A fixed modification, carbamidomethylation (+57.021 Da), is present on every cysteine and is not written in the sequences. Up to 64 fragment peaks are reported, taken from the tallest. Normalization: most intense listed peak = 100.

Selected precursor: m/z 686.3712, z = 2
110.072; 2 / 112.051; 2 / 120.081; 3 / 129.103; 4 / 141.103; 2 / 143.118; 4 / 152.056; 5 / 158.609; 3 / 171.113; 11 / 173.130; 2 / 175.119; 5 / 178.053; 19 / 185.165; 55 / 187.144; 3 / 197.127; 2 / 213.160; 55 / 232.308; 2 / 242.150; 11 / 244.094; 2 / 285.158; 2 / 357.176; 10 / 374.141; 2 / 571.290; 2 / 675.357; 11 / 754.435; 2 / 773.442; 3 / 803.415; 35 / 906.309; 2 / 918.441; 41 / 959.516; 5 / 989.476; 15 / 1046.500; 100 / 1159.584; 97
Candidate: LVIGADGANSWLR (near certain)
Modified residues: none; Monoisotopic mass: 1370.7306 Da; Explained intensity: 88%; Backbone bonds with an ion: 7 of 12; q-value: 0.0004; From protein: 2-octaprenylphenol hydroxylase (ubiI, P25535); Location: 159-171; Observed mass: 1370.728 Da; Order not fixed by the main ion series: L1-V2, G7-A8, N9-L12
Matched peaks: y10 1046.500, y11 1159.584, b2 213.160, a2 185.165, y8 918.441, y7 803.415, y9 989.476, y5 675.357, internal-IG 171.113, internal-IGA 242.150, internal-IGAD 357.176, y1 175.119, internal-IG-CO 143.118, internal-GAD 244.094, y11-H2O++ 571.290

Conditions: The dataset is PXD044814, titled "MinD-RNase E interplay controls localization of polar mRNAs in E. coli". Organism: Escherichia coli. Recorded for this sample: strain: chi1488 (minicell-producing); material: minicells (cell poles); extract: anti-GFP pull-down of MS2-GFP-bound RNA, on-bead tryptic digest. Peptides were generated by digestion with trypsin. The mass spectrometer was Q Exactive Plus. Peaks come from MaxQuant's processed lists, in which most multiply charged fragments are given as 1+.